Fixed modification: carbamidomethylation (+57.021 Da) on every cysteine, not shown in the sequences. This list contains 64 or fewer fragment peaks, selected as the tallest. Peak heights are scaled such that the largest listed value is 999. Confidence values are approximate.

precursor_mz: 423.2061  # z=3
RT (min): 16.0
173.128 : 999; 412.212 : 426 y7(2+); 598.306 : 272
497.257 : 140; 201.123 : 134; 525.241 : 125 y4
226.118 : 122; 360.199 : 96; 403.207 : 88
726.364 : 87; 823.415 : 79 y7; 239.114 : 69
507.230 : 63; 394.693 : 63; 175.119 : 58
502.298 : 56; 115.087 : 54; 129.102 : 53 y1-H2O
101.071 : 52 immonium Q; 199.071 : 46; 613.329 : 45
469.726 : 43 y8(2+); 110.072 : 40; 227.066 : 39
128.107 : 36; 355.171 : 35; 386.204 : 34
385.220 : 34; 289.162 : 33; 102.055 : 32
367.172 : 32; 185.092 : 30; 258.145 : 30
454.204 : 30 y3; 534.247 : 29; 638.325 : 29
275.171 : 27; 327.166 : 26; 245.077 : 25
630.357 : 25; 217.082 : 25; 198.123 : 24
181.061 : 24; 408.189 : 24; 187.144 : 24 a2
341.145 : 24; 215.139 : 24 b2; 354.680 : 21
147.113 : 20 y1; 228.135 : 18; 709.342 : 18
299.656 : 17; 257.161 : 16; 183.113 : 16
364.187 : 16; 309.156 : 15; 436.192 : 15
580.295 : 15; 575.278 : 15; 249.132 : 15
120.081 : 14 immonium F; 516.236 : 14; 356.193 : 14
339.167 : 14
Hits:
1. ITDDGIQAFCK - fairly high
PTMs: only the fixed ones; Molecular formula: C54H86N14O19S; Theoretical neutral mass: 1266.5914 Da; Precursor mass error: +4.0 ppm; Explained intensity: 21%; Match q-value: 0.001; Source protein: F-box and leucine-rich repeat protein 13 (FBXL13, Q8NEE6); Residues: 567-577; Stretches of unproven order: I1-T2, G5-Q7, F9-C10

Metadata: Derived from Homo sapiens. Proteins were cut into peptides with trypsin. Note that fragmentation was by HCD.